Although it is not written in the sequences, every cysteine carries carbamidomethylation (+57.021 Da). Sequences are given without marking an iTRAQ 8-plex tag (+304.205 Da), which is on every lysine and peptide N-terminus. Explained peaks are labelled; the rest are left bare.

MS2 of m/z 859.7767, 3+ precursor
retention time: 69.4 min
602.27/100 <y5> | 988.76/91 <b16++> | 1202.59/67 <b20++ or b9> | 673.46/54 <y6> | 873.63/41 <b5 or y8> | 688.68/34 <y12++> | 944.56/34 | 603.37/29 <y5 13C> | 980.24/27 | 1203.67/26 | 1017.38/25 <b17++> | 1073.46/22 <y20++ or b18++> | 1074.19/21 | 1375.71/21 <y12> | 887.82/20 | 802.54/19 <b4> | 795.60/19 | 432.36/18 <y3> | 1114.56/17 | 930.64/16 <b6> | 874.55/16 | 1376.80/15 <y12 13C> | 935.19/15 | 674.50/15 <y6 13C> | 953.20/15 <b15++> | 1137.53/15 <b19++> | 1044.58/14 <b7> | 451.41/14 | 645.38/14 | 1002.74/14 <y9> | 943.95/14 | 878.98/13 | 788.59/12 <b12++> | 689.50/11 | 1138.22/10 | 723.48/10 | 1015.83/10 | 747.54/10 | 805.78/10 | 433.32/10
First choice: QQQLAGNGTPFEESLAGLQER
Certainty: confident, 99%
Modified residues: only the fixed ones
Chemical formula: C103[13C]7H177N32[15N]O38
Calculated mass: 2576.3137 Da
Precursor mass error: -2.1 ppm
Bonds covered: 10 of 20
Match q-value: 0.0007
Measured neutral mass: 2576.308 Da
Residues whose order the peaks leave open: Q1-L4, A5-G6, G8-T9, P10-E12, E13-L15, E20-R21

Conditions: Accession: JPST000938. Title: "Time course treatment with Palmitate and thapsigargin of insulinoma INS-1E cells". In terms of species, the sample is from Rattus rattus. Sample details: material: INS-1E insulinoma cells; strain: INS-1E. Digestion was done with trypsin. Run on LTQ Orbitrap Velos, fragmented with CID. Low-resolution MS/MS; allow 0.5 m/z on fragment masses.